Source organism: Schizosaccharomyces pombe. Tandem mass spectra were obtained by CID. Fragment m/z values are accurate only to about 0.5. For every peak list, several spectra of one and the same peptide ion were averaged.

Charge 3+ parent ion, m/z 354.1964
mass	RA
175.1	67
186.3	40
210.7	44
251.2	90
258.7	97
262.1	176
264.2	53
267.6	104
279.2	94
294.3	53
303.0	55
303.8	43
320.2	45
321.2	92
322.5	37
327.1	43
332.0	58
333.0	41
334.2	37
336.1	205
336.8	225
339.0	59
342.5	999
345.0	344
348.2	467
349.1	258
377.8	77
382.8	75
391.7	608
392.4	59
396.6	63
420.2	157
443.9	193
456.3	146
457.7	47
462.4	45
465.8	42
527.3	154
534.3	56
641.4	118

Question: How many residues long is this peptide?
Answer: 10 amino acid residues.

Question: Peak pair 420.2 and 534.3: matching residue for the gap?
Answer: Subtraction gives 114.1, which matches the residue mass of asparagine (N) (114.0).

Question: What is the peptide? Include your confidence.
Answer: KDVIANASSR
How sure: 99%

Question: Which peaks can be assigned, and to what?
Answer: 175.1 is y1, 258.7 is y5-18(2+), 262.1 is y2, 264.2 is b5(2+), 267.6 is y5(2+), 321.2 is b6(2+), 348.2 is prec-18(3+), 391.7 is b8-18(2+) or b8-17(2+), 420.2 is y4, 443.9 is b9(2+), 456.3 is b4, 527.3 is b5, 534.3 is y5, 641.4 is b6